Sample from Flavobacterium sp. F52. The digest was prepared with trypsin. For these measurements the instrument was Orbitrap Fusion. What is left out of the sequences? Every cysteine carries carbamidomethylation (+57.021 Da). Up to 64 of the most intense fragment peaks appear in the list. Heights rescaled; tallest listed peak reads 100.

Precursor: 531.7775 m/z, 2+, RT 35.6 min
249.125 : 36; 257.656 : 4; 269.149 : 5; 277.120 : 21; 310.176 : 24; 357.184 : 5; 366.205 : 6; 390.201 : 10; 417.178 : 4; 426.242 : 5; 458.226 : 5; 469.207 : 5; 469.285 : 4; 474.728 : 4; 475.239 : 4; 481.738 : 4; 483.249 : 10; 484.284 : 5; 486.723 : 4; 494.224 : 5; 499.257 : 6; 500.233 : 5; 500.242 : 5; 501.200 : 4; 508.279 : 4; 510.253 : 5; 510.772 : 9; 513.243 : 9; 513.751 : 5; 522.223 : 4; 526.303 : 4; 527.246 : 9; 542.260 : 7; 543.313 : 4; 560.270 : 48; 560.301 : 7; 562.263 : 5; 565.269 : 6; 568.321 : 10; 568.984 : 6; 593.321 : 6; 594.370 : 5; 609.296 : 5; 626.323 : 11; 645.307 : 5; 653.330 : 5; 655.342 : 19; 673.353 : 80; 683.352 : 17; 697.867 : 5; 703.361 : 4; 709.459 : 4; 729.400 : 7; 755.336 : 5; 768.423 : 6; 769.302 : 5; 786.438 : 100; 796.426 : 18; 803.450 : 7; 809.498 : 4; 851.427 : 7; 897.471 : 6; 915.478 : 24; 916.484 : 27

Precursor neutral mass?
From (m/z − 1.00728) × 2 we get 1061.540 Da.

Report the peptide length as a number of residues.
Residues: 8.

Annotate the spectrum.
{"310.18": "y2", "560.27": "y4", "673.35": "y5", "786.44": "y6", "915.48": "y7", "277.12": "b2", "390.20": "b3", "542.26": "y4-H2O", "655.34": "y5-H2O", "768.42": "y6-H2O", "897.47": "y7-H2O", "249.13": "a2", "527.25": "internal LSYY", "916.48": "y7 isotope"}

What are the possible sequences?
FEILSYYK [99%]

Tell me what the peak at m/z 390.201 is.
The m/z 390.201 peak is b3, meaning the first 3 residues (FEI), charge 1+.

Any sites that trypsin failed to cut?
Missed sites: 0.